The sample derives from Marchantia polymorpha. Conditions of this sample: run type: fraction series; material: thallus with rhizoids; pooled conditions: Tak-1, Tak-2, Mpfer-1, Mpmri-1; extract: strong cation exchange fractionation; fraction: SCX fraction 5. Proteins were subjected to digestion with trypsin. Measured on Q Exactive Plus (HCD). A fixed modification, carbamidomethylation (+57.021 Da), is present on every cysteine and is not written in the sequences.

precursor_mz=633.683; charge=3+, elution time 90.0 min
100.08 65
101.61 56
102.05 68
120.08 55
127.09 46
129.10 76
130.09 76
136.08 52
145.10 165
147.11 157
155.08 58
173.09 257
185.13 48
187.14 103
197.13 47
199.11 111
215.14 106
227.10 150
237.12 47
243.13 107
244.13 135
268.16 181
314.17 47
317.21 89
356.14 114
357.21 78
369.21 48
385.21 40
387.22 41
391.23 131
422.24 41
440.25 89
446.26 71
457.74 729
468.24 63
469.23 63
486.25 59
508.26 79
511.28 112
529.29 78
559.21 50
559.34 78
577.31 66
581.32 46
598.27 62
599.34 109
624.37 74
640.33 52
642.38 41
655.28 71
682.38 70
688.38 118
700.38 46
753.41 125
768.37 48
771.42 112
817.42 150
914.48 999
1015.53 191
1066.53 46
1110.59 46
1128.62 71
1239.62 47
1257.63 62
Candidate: ATITAALELTPEELEGIK
How sure: very strong
Calculated mass: 1898.0248 Da | Bonds covered: 13 of 17 | Measured neutral mass: 1898.027 Da
Assignments: y8+ 914.48; y8++ 457.74; b2+ 173.09; y9+ 1015.53; b3-H2O+ 268.16; a2+ 145.10; y1+ 147.11; int(PE) 227.10; y7+ 817.42; int(TAA) 244.13; b8-H2O+ 753.41; y6+ 688.38; int(PEE) 356.14; b6-H2O+ 511.28; b8+ 771.42; int(TP) 199.11; int(LE) 243.13; int(TI) 215.14; int(TI-CO) 187.14; y3+ 317.21; b5-H2O+ 440.25; y9++ 508.26; b6+ 529.29; int(ITAA) 357.21; y5+ 559.34; y1-H2O+ 129.10; y1-NH3+ 130.09; b7-H2O+ 624.37; y10+ 1128.62; y4+ 446.26; immonium E 102.05; int(PEEL) 469.23; int(PEELE) 598.27; b2-H2O+ 155.08; int(AL) 185.13; b4-H2O+ 369.21; int(TI-H2O) 197.13; int(ALE) 314.17; y10-H2O+ 1110.59; b7+ 642.38; b4+ 387.22; int(AALE) 385.21